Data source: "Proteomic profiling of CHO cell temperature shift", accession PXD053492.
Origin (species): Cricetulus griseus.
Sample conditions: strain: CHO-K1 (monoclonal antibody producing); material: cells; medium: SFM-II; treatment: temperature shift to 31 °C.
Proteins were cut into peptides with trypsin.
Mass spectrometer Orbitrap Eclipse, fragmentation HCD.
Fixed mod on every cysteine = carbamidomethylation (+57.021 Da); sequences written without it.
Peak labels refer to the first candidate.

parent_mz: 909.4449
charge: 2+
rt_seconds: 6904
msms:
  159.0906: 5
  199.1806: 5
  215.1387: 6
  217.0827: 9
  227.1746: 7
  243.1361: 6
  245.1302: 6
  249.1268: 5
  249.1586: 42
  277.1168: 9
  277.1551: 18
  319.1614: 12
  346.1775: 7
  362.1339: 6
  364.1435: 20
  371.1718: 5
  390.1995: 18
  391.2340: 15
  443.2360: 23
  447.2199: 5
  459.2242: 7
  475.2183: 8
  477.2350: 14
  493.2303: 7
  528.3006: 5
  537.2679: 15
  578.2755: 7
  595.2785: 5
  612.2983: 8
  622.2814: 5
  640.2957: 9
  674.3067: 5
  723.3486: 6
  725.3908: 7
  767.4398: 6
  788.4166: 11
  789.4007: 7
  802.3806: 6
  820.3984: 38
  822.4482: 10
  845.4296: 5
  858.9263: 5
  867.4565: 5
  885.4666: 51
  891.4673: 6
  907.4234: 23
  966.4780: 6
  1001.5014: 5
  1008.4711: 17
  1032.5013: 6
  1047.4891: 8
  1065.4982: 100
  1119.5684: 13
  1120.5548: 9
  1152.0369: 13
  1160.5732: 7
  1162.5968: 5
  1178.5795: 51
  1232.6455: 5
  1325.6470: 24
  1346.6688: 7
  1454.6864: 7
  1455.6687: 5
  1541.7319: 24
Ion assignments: 319.1614 [y3 +GDK], 390.1995 [y4 +A], 537.2679 [y5 +F], 723.3486 [y6 +W], 820.3984 [y7 +P], 907.4234 [y8 +S], 1008.4711 [y9 +T], 1065.4982 [y10 +G], 1178.5795 [y11 +L], 1325.6470 [y12 +F], 1454.6864 [y13 +E], 1541.7319 [y14 +S], 277.1551 [b2 +LY], 493.2303 [b4 +SE], 640.2957 [b5 +F], 802.3806 [y7-H2O], 1047.4891 [y10-H2O], 1160.5732 [y11-H2O], 346.1775 [b3-H2O], 475.2183 [b4-H2O], 622.2814 [b5-H2O], 249.1586 [a2], 612.2983 [a5], 217.0827 [int. SE], 277.1168 [int. EF], 371.1718 [int. SPW], 447.2199 [int. EFLG], 477.2350 [int. SEFL], 159.0906 [Imm-W]
Putative IDs:
  LYSEFLGTSPWFAGDK (confidence 0.90)
Cleavages seen: 12 of 15
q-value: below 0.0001
Neutral mass: 1816.875 Da
Apparently also in the isolation window: YLHLLDGKENYPCLVDAEGDVISFPPITNSEK [z=4] - 578.2755 [y5], 788.4166 [y7], 885.4666 [y8], 1119.5684 [y10], 1232.6455 [y11], 1346.6688 [b11]